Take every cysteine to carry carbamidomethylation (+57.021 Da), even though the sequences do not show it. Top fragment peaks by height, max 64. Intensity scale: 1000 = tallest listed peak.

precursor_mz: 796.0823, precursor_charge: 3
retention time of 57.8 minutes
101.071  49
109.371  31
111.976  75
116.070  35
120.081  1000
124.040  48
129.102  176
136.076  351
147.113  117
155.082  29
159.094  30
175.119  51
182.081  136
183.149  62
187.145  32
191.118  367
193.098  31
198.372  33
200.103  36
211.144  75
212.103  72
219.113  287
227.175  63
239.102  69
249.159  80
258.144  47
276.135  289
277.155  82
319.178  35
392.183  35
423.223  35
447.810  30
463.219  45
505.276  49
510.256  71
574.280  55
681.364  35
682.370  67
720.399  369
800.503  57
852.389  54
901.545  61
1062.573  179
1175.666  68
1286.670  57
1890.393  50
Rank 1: FAGATGSYNAASLIVKDPLSFEK (prob. 90%)
Mods: none; Elemental formula: C109H168N26O34; Precursor error: +1.4 ppm; Bonds covered: 7 of 22; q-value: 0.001; Neutral mass: 2385.225 Da; Order not fixed by the main ion series: F1-A2, A4-L13, I14-D17, P18-L19, F21-E22
Peak identities: 120.081 (imm. F); 129.102 (y1-H2O); 136.076 (imm. Y); 147.113 (y1); 183.149 (internal PL-CO); 191.118 (a2); 200.103 (internal AGA); 211.144 (internal PL); 219.113 (b2); 227.175 (internal LI); 258.144 (y2-H2O); 276.135 (b3); 423.223 (y3); 510.256 (y4); 720.399 (y6); 1175.666 (y10)

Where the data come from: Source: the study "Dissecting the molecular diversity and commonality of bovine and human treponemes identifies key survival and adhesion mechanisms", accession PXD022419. The peptides come from proteins digested with trypsin. Instrument used: Q Exactive.